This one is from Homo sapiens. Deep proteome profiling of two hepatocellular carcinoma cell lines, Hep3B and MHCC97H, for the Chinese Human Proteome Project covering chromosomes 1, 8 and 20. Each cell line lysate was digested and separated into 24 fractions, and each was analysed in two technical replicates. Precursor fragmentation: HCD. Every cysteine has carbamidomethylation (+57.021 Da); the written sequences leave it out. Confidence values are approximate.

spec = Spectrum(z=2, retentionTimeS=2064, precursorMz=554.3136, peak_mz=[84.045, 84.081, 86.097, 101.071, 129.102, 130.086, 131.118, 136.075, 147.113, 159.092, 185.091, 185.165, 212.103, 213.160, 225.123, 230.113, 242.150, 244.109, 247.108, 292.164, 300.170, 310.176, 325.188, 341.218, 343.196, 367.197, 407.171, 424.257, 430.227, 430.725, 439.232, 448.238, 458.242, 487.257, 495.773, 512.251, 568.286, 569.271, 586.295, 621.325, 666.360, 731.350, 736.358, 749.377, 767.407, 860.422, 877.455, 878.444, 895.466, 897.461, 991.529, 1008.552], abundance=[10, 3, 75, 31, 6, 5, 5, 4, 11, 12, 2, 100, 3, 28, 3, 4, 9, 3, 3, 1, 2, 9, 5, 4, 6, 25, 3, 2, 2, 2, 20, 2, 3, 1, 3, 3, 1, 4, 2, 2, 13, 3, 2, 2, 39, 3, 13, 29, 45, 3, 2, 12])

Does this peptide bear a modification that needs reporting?
Nope.

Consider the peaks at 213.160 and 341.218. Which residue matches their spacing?
Here the gap is 128.058, a match for glutamine (Q) with its residue mass of 128.059.

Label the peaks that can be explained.
y1 +K 147.113
y2 +Y 310.176
y3 +G 367.197
y5 +IW 666.360
y6 +T 767.407
y7 +Q 895.466
y7²⁺ 448.238
y8 +L 1008.552
b2 +VL 213.160
b3 +Q 341.218
y1-H2O 129.102
y1-NH3 130.086
y2-H2O 292.164
y7-H2O 877.455
y7-NH3 878.444
y7-H2O²⁺ 439.232
y8-NH3 991.529
y8-H2O²⁺ 495.773
b4-H2O 424.257
a2 185.165
int. QT-H2O 212.103
int. QT 230.113
int. LQ 242.150
int. WG 244.109
int. IW 300.170
int. LQT-H2O 325.188
int. LQT 343.196
int. WGY 407.171
int. TIWG 458.242
imm(Q-NH3) 84.045
imm(K-NH3) 84.081
imm(L/I) 86.097
imm(Q) 101.071
imm(Y) 136.075
imm(W) 159.092

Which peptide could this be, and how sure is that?
VLQTIWGYK
Estimated probability: 99%

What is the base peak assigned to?
m/z: 185.165 | Ion: a2 | Description: the first 2 residues (VL), charge 1+, minus CO